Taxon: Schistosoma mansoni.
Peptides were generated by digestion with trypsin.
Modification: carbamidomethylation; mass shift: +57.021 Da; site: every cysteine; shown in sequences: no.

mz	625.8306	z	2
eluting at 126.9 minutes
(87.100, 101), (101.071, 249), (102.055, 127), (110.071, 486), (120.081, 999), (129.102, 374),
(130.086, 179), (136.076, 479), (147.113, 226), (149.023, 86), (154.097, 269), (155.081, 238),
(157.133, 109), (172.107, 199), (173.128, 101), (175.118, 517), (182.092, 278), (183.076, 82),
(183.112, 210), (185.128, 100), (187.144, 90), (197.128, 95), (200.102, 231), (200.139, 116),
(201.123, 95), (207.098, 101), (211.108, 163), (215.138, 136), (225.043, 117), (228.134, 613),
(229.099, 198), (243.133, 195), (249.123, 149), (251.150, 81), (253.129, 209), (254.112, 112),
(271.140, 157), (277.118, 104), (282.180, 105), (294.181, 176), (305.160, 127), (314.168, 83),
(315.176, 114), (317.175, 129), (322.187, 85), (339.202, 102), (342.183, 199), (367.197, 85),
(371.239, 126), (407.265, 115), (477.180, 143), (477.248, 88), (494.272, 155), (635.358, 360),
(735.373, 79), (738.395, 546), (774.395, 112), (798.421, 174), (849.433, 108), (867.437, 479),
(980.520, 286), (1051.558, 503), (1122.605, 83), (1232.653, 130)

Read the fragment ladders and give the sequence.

For precursor m/z 625.8306 and charge 2+: neutral mass 1249.647 Da.

y ladder, read from the C-terminal end, beginning with water plus a proton (19.018):
y1 175.118: +156.100 = R
y2 322.187: +147.069 = F
y4 494.272: +172.085 = a gap consistent with A + T
y6 738.395: +244.123 = a gap consistent with F + P, or L/I + M
y7 867.437: +129.042 = E
y8 980.520: +113.083 = L/I
y9 1051.558: +71.038 = A
y10 1122.605: +71.047 = A
Remainder from the last y ion to MH+: 128.05 = Q

Starting from a proton (1.007), the b series reads from the N-terminus:
b2 200.102: +199.095 = a gap consistent with A + Q
b3 271.140: +71.038 = A

Partial sequence: QAALE{244.123}{172.085}FR. I and L are not distinguished.

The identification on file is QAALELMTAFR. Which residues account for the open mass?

Gap 244.123 -> LM (244.125)
Gap 172.085 -> TA (172.085)
Peptide mass: 1249.649 Da (calculated).

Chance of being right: 0.99
Marked peaks:
101.071,a1
102.055,imm(E)
120.081,imm(F)
157.133,int AL-CO
172.107,a2
175.118,y1
182.092,b2-H2O
183.076,b2-NH3
185.128,int AL
200.102,b2
215.138,int LE-CO
243.133,int LE
253.129,b3-H2O
254.112,b3-NH3
271.140,b3
305.160,y2-NH3
314.168,int ALE
322.187,y2
367.197,b4-NH3
477.248,y4-NH3
494.272,y4
738.395,y6
849.433,y7-H2O
867.437,y7
980.520,y8
1051.558,y9
1122.605,y10